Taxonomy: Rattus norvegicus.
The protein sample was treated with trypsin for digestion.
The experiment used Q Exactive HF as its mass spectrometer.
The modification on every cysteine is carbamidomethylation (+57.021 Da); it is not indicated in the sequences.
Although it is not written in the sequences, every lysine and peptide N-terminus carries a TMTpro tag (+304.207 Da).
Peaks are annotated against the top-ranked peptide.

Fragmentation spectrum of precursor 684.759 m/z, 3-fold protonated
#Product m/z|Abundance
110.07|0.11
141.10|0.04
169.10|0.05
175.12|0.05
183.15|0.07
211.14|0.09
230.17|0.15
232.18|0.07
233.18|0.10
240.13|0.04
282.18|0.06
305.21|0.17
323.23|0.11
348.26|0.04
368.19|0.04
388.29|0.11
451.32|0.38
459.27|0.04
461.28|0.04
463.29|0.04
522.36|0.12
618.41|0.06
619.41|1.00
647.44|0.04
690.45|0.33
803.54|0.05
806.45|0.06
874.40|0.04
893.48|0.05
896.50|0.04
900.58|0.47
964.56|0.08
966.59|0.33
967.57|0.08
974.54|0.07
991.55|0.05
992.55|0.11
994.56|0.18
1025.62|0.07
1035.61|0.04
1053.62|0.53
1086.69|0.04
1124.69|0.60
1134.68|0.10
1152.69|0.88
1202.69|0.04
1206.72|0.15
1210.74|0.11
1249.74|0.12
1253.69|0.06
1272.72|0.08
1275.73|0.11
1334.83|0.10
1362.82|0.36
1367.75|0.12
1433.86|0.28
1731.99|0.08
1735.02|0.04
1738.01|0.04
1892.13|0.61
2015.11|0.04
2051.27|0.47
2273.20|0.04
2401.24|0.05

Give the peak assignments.
451.32 -> y1; 522.36 -> y2; 619.41 -> y3; 690.45 -> y4; 803.54 -> y5; 900.58 -> y6; 1086.69 -> y8; 966.59 -> b3; 1053.62 -> b4; 1152.69 -> b5; 1249.74 -> b6; 1362.82 -> b7; 1433.86 -> b8; 1035.61 -> b4-H2O; 1134.68 -> b5-H2O; 1025.62 -> a4; 1124.69 -> a5; 1334.83 -> a7; 141.10 -> int AP-CO; 169.10 -> int AP; 183.15 -> int PL-CO; 211.14 -> int PL; 240.13 -> int APA; 282.18 -> int PLA; 305.21 -> cleaved tag

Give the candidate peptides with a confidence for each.
#1 NKDSVPLAPAK, probability 99%

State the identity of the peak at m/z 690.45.
The ion observed at m/z 690.45 is y4. It represents the last 4 residues (APAK), charge 1+.

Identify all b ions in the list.
b3, b4, b5, b6, b7 and b8.